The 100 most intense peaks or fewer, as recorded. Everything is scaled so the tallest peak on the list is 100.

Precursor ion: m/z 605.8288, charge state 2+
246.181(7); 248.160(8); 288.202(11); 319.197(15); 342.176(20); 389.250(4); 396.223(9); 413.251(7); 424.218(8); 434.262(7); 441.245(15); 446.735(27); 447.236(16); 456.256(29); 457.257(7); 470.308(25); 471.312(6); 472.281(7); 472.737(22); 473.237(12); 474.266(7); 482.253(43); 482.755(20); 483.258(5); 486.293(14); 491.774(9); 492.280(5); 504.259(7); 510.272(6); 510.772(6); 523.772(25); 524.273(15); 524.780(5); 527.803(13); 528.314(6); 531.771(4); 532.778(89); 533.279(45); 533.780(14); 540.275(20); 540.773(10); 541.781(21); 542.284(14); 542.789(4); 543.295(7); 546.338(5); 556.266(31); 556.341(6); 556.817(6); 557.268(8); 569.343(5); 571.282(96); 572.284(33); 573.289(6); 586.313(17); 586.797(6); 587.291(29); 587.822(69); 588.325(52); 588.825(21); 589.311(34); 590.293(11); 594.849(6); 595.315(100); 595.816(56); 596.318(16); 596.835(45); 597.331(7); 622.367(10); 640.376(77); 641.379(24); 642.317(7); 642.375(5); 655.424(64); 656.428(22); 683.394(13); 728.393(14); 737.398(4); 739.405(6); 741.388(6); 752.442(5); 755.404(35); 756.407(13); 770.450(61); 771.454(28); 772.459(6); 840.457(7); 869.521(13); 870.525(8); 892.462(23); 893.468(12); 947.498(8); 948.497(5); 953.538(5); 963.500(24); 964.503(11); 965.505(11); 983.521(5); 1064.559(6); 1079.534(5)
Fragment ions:
ion	m/z
y(2)+ +TK	248.160
y(3)+ +A	319.197
y(5)+ +LH	569.343
y(6)+ +A	640.376
y(9)+ +VED	983.521
b(4)+	456.256
b(5)+ +D	571.282
b(6)+ +A	642.317
b(7)+ +L	755.404
b(8)+ +H	892.462
b(8)++	446.735
b(9)+ +A	963.500
b(9)++	482.253
b(10)++ +T	532.778
y(6)-H2O+	622.367
y(9)-H2O+	965.505
b(7)-H2O+	737.398
b(10)-H2O++	523.772
b(8)++ 13C	447.236
b(4)+ 13C	457.257
b(9)++ 13C	482.755
b(9)++ 13C2	483.258
b(10)-H2O++ 13C	524.273
b(10)-H2O++ 13C2	524.780
b(10)++ 13C	533.279
b(10)++ 13C2	533.780
b(5)+ 13C	572.284
b(5)+ 13C2	573.289
y(6)+ 13C	641.379
b(7)+ 13C	756.407
b(8)+ 13C	893.468
b(9)+ 13C	964.503
Candidate peptides:
* ARVEDALHATK - high, 99%
Modified residues: none
Formula: C51H87N17O17
Theoretical neutral mass: 1209.6466 Da
Error: -2.9 ppm
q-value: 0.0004

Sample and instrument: Protein cleavage by trypsin. These are CID spectra acquired on LTQ Orbitrap Velos.